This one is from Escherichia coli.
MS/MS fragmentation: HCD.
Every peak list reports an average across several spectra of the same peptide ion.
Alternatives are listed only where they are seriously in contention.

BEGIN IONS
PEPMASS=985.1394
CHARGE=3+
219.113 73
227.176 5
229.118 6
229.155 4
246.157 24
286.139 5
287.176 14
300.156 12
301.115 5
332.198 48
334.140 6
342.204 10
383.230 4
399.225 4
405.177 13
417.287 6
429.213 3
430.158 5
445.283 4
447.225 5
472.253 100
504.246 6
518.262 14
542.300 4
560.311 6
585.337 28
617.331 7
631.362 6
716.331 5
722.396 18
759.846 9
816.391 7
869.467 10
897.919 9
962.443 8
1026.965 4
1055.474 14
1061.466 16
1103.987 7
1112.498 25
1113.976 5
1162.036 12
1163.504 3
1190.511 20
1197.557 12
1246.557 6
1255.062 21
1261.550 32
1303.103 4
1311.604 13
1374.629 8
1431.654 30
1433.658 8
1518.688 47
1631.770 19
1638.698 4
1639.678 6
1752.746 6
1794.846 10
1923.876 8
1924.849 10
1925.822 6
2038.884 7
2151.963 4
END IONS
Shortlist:
* FAIIDAVNGEEYLSGLAE[Dioxidation]C[Carbamidomethyl]FHLPEAR - very high
Modified residues: dioxidation on E18 and carbamidomethylation on C19 | Chemical formula: C131H197N33O43S | Calculated monoisotopic mass: 2952.3964 Da | Explained intensity: 84% | Cleavages seen: 22 of 25
Annotated peaks: 246.16 y2, 472.25 y4, 585.34 y5, 722.40 y6, 869.47 y7, 1190.51 y9, 1261.55 y10, 1374.63 y11, 1431.65 y12, 716.33 y12++, 1518.69 y13, 759.85 y13++, 1631.77 y14, 816.39 y14++, 1794.85 y15, 897.92 y15++, 1923.88 y16, 962.44 y16++, 1026.97 y17++, 1055.47 y18++, 1112.50 y19++, 1162.04 y20++, 1197.56 y21++, 1255.06 y22++, 1311.60 y23++, 219.11 b2, 332.20 b3, 445.28 b4, 560.31 b5, 631.36 b6, 1924.85 b18, 1103.99 y19-NH3++, 1246.56 y22-NH3++, 1303.10 y23-NH3++, 542.30 b5-H2O, 417.29 a4, 227.18 internal-II, 229.12 internal-ID, 286.14 internal-DAV, 300.16 internal-IDA, 301.12 internal-NGE, 342.20 internal-IID, 399.23 internal-IDAV, 430.16 internal-NGEE, 1925.82 b18 M+1